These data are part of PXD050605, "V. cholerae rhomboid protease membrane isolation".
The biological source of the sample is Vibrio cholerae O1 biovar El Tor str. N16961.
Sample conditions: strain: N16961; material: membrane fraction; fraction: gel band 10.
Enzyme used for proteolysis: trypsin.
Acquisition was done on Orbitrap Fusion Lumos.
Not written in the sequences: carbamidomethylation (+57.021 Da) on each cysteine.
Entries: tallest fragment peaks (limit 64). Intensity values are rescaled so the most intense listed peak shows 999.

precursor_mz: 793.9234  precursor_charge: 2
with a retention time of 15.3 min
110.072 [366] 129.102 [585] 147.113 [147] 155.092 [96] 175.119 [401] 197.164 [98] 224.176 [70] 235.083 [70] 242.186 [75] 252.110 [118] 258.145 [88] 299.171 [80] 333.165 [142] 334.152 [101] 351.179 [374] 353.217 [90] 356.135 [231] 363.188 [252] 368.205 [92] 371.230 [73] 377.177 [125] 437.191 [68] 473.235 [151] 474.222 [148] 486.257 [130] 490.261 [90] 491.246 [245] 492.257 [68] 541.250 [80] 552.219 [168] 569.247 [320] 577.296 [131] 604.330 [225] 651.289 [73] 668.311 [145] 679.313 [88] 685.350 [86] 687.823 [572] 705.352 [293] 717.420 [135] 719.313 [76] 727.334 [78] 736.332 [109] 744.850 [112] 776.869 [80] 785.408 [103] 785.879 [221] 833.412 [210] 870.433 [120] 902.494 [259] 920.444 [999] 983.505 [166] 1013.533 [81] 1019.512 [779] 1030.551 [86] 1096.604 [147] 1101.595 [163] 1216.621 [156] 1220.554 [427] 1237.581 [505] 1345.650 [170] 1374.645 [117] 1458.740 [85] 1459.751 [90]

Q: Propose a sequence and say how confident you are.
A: KLEDAQGQLIQSEK 99%

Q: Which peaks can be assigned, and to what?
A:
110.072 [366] [n/a] 129.102 [585] [y1-H2O] 147.113 [147] [y1] 155.092 [96] [n/a] 175.119 [401] [n/a] 197.164 [98] [n/a] 224.176 [70] [b2-H2O] 235.083 [70] [n/a] 242.186 [75] [b2] 252.110 [118] [n/a] 258.145 [88] [y2-H2O] 299.171 [80] [int(GQL)] 333.165 [142] [n/a] 334.152 [101] [n/a] 351.179 [374] [n/a] 353.217 [90] [b3-H2O] 356.135 [231] [n/a] 363.188 [252] [y3] 368.205 [92] [n/a] 371.230 [73] [b3] 377.177 [125] [n/a] 437.191 [68] [n/a] 473.235 [151] [y4-H2O] 474.222 [148] [y4-NH3] 486.257 [130] [b4] 490.261 [90] [n/a] 491.246 [245] [y4] 492.257 [68] [b9^2] 541.250 [80] [n/a] 552.219 [168] [n/a] 569.247 [320] [n/a] 577.296 [131] [n/a] 604.330 [225] [y5] 651.289 [73] [n/a] 668.311 [145] [n/a] 679.313 [88] [n/a] 685.350 [86] [b6] 687.823 [572] [n/a] 705.352 [293] [n/a] 717.420 [135] [y6] 719.313 [76] [n/a] 727.334 [78] [n/a] 736.332 [109] [n/a] 744.850 [112] [n/a] 776.869 [80] [n/a] 785.408 [103] [precursor-NH3^2] 785.879 [221] [n/a] 833.412 [210] [n/a] 870.433 [120] [b8] 902.494 [259] [y8] 920.444 [999] [n/a] 983.505 [166] [b9] 1013.533 [81] [y9-NH3] 1019.512 [779] [n/a] 1030.551 [86] [y9] 1096.604 [147] [b10] 1101.595 [163] [y10] 1216.621 [156] [y11] 1220.554 [427] [n/a] 1237.581 [505] [n/a] 1345.650 [170] [y12] 1374.645 [117] [n/a] 1458.740 [85] [y13] 1459.751 [90] [y13 M+1]

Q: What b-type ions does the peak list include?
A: b2, b3, b4, b6, b8, b9 and b10.

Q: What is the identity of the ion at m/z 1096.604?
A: At m/z 1096.604 the ion is b10, which denotes the first 10 residues (KLEDAQGQLI), charge 1+.

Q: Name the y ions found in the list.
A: y1, y3, y4, y5, y6, y8, y9, y10, y11, y12 and y13.